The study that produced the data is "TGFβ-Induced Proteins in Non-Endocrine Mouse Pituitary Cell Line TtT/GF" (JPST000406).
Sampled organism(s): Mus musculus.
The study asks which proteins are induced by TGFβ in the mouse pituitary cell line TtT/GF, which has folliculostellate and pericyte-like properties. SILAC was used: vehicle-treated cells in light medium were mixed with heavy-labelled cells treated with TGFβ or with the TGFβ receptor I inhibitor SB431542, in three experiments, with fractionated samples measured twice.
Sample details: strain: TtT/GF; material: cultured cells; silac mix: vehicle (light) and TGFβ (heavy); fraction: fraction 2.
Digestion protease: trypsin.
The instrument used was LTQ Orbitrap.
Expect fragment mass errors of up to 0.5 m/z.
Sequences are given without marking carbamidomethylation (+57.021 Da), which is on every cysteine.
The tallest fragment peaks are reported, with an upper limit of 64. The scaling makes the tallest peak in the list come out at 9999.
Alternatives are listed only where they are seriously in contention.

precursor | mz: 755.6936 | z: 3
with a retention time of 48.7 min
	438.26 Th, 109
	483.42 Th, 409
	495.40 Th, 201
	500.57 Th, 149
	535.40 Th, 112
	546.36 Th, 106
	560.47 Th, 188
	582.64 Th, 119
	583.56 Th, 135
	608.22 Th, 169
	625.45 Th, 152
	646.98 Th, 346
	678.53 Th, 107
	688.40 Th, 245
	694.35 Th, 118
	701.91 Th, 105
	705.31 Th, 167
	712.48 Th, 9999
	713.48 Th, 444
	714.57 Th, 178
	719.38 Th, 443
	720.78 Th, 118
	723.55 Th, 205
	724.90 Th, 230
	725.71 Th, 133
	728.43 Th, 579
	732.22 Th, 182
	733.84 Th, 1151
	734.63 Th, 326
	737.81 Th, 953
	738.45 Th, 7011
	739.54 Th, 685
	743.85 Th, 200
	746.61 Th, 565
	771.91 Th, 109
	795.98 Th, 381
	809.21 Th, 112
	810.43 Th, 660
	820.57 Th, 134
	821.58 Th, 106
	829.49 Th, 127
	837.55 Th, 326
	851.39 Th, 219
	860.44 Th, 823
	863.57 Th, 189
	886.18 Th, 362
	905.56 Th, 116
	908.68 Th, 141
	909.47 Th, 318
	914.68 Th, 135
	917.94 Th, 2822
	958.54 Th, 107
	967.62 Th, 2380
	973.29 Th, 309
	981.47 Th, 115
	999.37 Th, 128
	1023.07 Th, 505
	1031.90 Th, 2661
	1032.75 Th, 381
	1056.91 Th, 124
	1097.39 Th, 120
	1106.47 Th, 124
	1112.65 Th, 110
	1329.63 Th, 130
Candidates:
* AMEVDER[+6.0201]PTEQYSDIGGLDK[+6.0201] 0.99
Molecular formula: C82[13C]12H149N25O37S
Bond coverage: 10 of 19
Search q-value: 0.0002
Organism: Mus musculus
Residues whose order the peaks leave open: A1-M2, P8-Q11, D14-I15, G16-K20
Fragment ions: y5 at 495.40, b11^2 at 646.98, y18^3 at 688.40, b12-H2O^2 at 719.38, y7 at 723.55, b12^2 at 728.43, y14^2 at 795.98, y8 at 810.43, b7 at 837.55, y15-H2O^2 at 851.39, y15^2 at 860.44, b15^2 at 886.18, y16^2 at 917.94, y17^2 at 967.62, y18-H2O^2 at 1023.07, y18^2 at 1031.90